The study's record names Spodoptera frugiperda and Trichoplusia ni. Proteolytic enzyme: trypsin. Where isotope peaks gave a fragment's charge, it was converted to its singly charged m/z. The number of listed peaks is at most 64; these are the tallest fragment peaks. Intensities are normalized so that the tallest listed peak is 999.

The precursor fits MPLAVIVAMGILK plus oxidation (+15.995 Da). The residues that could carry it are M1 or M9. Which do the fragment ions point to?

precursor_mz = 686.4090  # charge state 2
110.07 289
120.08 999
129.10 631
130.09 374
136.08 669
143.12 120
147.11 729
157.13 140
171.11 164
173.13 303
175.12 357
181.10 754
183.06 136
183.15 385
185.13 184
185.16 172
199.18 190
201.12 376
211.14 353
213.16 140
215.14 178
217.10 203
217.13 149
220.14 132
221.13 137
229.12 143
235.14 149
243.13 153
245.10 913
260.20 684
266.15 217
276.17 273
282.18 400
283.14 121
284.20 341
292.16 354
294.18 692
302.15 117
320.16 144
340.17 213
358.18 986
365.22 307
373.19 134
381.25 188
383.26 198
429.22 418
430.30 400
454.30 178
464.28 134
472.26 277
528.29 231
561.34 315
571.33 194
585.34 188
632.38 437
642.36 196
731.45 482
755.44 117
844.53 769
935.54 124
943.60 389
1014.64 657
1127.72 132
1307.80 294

The site is M1: M(ox)PLAVIVAMGILK. b2+ at 245.10, b3+ at 358.18 and y8+ at 844.53: consistent with M1, not with M9.

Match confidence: 99%
Matched peaks:
  129.10 y1-H2O+
  130.09 y1-NH3+
  147.11 y1+
  181.10 b2-CH4SO+
  217.10 a2+
  245.10 b2+
  260.20 y2+
  282.18 int. PLA
  284.20 int. LAV
  294.18 b3-CH4SO+
  302.15 int. VAM
  340.17 b3-H2O+
  358.18 b3+
  365.22 b4-CH4SO+
  373.19 int. AMGI
  381.25 int. PLAV
  383.26 int. AVIV
  429.22 b4+
  430.30 y4+
  464.28 b5-CH4SO+
  528.29 b5+
  561.34 y5+
  632.38 y6+
  731.45 y7+
  844.53 y8+
  935.54 b10-CH4SO+
  943.60 y9+
  1014.64 y10+
  1127.72 y11+